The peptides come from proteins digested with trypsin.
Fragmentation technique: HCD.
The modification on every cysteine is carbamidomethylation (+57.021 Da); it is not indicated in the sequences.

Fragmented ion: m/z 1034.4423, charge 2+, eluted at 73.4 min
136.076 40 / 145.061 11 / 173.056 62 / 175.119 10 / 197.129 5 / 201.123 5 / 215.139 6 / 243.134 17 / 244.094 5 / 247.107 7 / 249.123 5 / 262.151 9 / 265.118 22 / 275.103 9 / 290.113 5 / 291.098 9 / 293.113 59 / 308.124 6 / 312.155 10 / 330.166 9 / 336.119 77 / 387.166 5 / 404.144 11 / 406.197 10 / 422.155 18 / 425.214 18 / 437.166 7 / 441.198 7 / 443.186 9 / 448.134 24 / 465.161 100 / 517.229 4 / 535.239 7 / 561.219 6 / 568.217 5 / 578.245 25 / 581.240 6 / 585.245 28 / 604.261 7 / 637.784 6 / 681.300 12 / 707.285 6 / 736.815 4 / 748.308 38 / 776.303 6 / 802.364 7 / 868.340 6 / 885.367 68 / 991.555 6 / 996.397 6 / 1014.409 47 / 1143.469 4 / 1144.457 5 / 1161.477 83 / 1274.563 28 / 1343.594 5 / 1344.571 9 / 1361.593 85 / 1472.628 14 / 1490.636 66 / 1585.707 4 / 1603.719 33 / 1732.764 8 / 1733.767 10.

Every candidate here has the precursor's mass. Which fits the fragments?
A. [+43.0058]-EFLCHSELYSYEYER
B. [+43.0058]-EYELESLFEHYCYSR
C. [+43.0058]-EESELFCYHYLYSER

Option B.

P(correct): 99%
Labelled peaks:
136.076	Y immonium
145.061	a(1)+
173.056	b(1)+
175.119	y(1)+
201.123	int. SL
215.139	int. EL-CO
243.134	int. EL
262.151	y(2)+
265.118	int. YE-CO
275.103	int. YE-H2O
293.113	int. YE
308.124	a(2)+
312.155	int. LES-H2O
330.166	int. LES
336.119	b(2)+
406.197	int. YEL
425.214	y(3)+
437.166	a(3)+
465.161	b(3)+
535.239	int. YELE
568.217	y(4)-NH3+
578.245	b(4)+
581.240	y(8)++
585.245	y(4)+
637.784	y(9)++
681.300	y(10)++
707.285	b(5)+
736.815	y(11)-H2O++
748.308	y(5)+
776.303	b(6)-H2O+
802.364	y(12)++
868.340	y(6)-NH3+
885.367	y(6)+
996.397	y(7)-H2O+
1014.409	y(7)+
1143.469	y(8)-H2O+
1144.457	y(8)-NH3+
1161.477	y(8)+
1274.563	y(9)+
1343.594	y(10)-H2O+
1344.571	y(10)-NH3+
1361.593	y(10)+
1472.628	y(11)-H2O+
1490.636	y(11)+
1585.707	y(12)-H2O+
1603.719	y(12)+
1732.764	y(13)+
1733.767	y(13)+ 13C